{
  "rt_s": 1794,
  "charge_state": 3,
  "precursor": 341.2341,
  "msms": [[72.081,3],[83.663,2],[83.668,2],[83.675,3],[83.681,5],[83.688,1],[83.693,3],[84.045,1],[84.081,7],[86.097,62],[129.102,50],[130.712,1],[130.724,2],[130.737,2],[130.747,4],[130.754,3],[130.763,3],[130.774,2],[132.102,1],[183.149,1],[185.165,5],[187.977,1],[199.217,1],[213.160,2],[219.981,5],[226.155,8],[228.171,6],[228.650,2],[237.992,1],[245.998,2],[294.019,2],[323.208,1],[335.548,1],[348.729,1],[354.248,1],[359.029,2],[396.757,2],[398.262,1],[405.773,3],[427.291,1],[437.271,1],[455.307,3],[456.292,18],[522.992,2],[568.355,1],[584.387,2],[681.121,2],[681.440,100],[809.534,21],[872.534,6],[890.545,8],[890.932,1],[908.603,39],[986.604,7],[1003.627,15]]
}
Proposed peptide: IVKPKPRAL (confident)
Mods: none
Chemical formula: C48H88N14O10
Bonds covered: 6 of 8
Organism: Homo sapiens
Observed mass: 1020.680 Da
Order not shown by the fragments: P6-A8
Explained peaks: y6 681.440 | immonium L/I 86.097 | y8 908.603 | y7 809.534 | y4 456.292 | internal KP 226.155 | immonium K-NH3 84.081 | internal VK 228.171 | a2 185.165 | immonium V 72.081 | y7-NH3^2 396.757 | y5 584.387 | y4^2 228.650 | b2 213.160 | y1 132.102 | internal KPK 354.248 | internal PKP 323.208

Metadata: The sample was obtained from Homo sapiens. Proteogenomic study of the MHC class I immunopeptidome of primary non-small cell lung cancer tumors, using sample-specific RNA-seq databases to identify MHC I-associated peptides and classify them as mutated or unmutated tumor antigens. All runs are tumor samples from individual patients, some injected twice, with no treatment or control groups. Digestion: none; peptides measured without protease treatment. Spectrometer: orbitrap.